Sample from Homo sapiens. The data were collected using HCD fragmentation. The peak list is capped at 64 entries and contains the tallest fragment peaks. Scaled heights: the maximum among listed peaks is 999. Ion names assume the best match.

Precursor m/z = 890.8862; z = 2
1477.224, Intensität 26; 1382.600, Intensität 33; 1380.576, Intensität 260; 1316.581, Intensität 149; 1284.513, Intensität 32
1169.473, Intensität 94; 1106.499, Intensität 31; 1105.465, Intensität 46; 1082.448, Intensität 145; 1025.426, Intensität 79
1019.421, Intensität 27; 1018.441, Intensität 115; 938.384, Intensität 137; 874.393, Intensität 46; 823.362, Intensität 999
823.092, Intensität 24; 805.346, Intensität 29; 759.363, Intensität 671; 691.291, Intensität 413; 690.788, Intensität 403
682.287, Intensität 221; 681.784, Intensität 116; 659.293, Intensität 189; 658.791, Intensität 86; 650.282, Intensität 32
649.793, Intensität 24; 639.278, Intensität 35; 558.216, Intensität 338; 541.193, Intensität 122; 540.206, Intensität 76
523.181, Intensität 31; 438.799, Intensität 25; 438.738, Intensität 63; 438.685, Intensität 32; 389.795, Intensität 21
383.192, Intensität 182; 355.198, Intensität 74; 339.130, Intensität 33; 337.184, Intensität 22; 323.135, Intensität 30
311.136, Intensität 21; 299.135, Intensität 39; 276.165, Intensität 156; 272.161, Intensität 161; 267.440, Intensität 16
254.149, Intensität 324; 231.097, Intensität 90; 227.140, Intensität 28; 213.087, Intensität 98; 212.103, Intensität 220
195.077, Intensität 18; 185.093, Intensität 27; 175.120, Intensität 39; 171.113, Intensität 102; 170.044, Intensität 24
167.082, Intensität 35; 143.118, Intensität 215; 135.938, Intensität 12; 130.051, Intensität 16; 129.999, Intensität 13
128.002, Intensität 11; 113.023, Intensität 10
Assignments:
| m/z | ion |
|---|---|
| 175.120 | y1 |
| 276.165 | y2 |
| 639.278 | y5 |
| 823.362 | y7 |
| 938.384 | y8 |
| 1025.426 | y9 |
| 1082.448 | y10 |
| 1169.473 | y11 |
| 1380.576 | y13 |
| 690.788 | y13++ |
| 171.113 | b2 |
| 272.161 | b3 |
| 759.363 | y7-CH4SO |
| 805.346 | y7-H2O |
| 874.393 | y8-CH4SO |
| 1018.441 | y10-CH4SO |
| 1316.581 | y13-CH4SO |
| 658.791 | y13-CH4SO++ |
| 681.784 | y13-H2O++ |
| 682.287 | y13-NH3++ |
| 254.149 | b3-H2O |
| 383.192 | b4-H2O |
| 143.118 | a2 |
| 167.082 | int PS-H2O |
| 185.093 | int PS |
| 212.103 | int PN |
| 213.087 | int DP |
| 231.097 | int TE |
| 299.135 | int PNS |
| 558.216 | int PNSGSD |
| 691.291 | y13++ M+1 |
Assignment: GLTEPNSGSDPSSM(+15.99)ETR
P(correct): 0.99
Modifications: oxidation on M14 | Monoisotopic mass: 1779.7581 Da | Mass error: -0.2 ppm | Explained intensity: 84% | Precursor neutral mass: 1779.758 Da